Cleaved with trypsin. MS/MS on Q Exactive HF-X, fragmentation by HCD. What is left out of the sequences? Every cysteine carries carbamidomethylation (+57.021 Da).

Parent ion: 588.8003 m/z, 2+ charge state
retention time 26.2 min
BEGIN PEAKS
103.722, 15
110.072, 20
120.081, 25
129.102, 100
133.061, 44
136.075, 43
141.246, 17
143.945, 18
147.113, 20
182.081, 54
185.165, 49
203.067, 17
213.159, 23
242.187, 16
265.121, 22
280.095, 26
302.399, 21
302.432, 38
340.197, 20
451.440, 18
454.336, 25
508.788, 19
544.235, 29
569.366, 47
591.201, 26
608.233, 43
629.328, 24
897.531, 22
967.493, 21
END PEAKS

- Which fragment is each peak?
  133.061 is y1, 280.095 is y2, 608.233 is y6, 242.187 is b2, 454.336 is b4, 569.366 is b5, 544.235 is y6-64, 591.201 is y6-17

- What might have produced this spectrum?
  KIVLDPSGSM[+15.9949]N - confident

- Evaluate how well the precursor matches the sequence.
  The theoretical m/z is 588.8001, which gives an error of +0.4 ppm.

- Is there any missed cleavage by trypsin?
  The missed-cleavage count is 1, with no cut after K1.

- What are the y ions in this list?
  y1, y2 and y6.

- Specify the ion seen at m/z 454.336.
  The signal at m/z 454.336 corresponds to b4, namely the first 4 residues (KIVL), charge 1+.